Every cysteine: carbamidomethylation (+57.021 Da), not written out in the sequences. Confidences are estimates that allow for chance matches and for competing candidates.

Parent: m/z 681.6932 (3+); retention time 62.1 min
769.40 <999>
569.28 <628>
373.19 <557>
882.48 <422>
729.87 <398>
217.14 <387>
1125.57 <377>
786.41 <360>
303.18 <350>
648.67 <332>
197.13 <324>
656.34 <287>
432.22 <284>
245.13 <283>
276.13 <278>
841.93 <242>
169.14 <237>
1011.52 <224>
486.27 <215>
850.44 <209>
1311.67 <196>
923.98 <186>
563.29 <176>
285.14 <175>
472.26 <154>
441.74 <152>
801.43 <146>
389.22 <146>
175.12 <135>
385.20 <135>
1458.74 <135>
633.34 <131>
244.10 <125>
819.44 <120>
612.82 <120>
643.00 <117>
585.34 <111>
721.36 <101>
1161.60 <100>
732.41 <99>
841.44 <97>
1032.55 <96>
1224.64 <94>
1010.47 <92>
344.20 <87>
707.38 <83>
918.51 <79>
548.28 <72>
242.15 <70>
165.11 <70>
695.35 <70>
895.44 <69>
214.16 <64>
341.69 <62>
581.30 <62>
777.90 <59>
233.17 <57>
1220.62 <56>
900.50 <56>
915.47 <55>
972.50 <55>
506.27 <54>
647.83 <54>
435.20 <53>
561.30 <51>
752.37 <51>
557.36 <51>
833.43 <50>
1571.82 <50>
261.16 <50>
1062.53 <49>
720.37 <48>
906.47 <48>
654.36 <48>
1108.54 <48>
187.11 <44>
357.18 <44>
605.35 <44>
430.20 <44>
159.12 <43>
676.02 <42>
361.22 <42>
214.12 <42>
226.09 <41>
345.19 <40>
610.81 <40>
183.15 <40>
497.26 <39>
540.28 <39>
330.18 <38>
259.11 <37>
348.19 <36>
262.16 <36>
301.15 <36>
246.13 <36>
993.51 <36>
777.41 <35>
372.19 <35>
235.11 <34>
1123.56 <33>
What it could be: {"VPFQLFSVNELSLHEQR": 0.99}
Mods: none
Chemical formula: C93H143N25O27
Monoisotopic mass: 2042.0585 Da
Mass error: -0.4 ppm
Explained intensity: 84%
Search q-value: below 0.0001
Observed mass: 2042.058 Da
Peak assignments: {"internal SV-CO": 159.12, "internal SV": 187.11, "internal VN": 214.12, "internal QL-CO": 214.16, "internal PF-CO": 217.14, "internal NE-H2O": 226.09, "internal LF-CO": 233.17, "internal FS": 235.11, "internal QL": 242.15, "internal NE": 244.10, "internal PF": 245.13, "internal PF+i": 246.13, "internal LF": 261.16, "y4-H2O²⁺": 276.13, "y4²⁺": 285.14, "internal SVN": 301.15, "y2": 303.18, "internal LFS-H2O": 330.18, "y5²⁺": 341.69, "b3": 344.20, "internal LFS": 348.19, "internal NEL": 357.18, "internal PFQ": 373.19, "y6²⁺": 385.20, "internal FQL": 389.22, "internal SVNE": 430.20, "y3": 432.22, "y7²⁺": 441.74, "b4": 472.26, "internal PFQL": 486.27, "y8-H2O²⁺": 497.26, "y8²⁺": 506.27, "y9²⁺": 563.29, "y4": 569.28, "b5": 585.34, "y10²⁺": 612.82, "internal PFQLF": 633.34, "y11-NH3²⁺": 647.83, "y16³⁺": 648.67, "y11²⁺": 656.34, "parent-NH3³⁺": 676.02, "internal PFQLFS": 720.37, "y12-NH3²⁺": 721.36, "y12²⁺": 729.87, "b6": 732.41, "y6-NH3": 752.37, "y6": 769.40, "y13-H2O²⁺": 777.41, "y13-NH3²⁺": 777.90, "y13²⁺": 786.41, "b7-H2O": 801.43, "b7": 819.44, "y14-H2O²⁺": 841.44, "y14-NH3²⁺": 841.93, "y14²⁺": 850.44, "y7": 882.48, "b8-H2O": 900.50, "y15-NH3²⁺": 915.47, "b8": 918.51, "y15²⁺": 923.98, "y16²⁺": 972.50, "y8-H2O": 993.51, "y8": 1011.52, "b9": 1032.55, "y9-NH3": 1108.54, "y9": 1125.57, "b10": 1161.60, "y10": 1224.64, "y11": 1311.67, "y12": 1458.74, "y13": 1571.82}

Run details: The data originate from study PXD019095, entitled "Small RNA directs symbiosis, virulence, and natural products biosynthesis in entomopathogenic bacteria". Species sampled: Photorhabdus laumondii. Cleavage enzyme: trypsin. The instrument used was Q Exactive.